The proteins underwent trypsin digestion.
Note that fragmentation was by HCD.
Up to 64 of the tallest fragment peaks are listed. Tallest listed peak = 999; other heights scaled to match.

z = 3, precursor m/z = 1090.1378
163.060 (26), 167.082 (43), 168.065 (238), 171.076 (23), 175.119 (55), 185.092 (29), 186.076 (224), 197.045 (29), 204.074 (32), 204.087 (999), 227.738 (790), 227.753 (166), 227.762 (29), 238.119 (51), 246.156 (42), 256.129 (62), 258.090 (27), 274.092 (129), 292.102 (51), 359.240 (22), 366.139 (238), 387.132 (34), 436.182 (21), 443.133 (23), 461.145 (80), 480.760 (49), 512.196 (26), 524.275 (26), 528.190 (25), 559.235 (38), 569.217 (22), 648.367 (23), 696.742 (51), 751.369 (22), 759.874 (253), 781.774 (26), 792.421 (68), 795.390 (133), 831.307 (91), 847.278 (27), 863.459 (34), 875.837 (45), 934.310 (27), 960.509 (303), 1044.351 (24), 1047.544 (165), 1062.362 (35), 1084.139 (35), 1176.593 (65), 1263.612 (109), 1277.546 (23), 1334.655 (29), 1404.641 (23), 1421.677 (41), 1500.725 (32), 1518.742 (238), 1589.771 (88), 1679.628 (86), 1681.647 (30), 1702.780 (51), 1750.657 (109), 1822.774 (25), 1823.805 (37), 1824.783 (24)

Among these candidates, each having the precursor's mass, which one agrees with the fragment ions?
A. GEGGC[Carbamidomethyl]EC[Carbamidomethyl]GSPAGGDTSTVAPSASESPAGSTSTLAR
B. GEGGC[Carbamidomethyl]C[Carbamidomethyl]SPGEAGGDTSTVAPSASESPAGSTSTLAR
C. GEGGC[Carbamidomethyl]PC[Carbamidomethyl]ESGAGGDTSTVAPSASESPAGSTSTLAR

Candidate C, GEGGC[Carbamidomethyl]PC[Carbamidomethyl]ESGAGGDTSTVAPSASESPAGSTSTLAR. b and y ions that find a matching peak: 23 for A, 23 for B and 25 for C.

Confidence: 99%
Peak annotations: {"960.509": "y10", "759.874": "y16 2+", "1518.742": "y16", "1047.544": "y11", "795.390": "y17 2+", "1263.612": "y13", "1750.657": "b19", "1589.771": "y17", "1679.628": "b18", "461.145": "b5", "792.421": "y8", "1176.593": "y12", "256.129": "APS internal", "175.119": "y1", "238.119": "APS-H2O internal", "480.760": "y10 2+", "246.156": "y2", "1421.677": "y15", "559.235": "PSASES internal", "1062.362": "b11", "1084.139": "prec-H2O 3+", "863.459": "y9", "387.132": "PC[Carbamidomethyl]E internal", "1500.725": "y16-H2O", "1334.655": "y14", "934.310": "b9", "847.278": "b8", "524.275": "y11 2+", "1044.351": "b11-H2O", "648.367": "y6", "443.133": "b5-H2O", "1404.641": "y30 2+", "359.240": "y3"}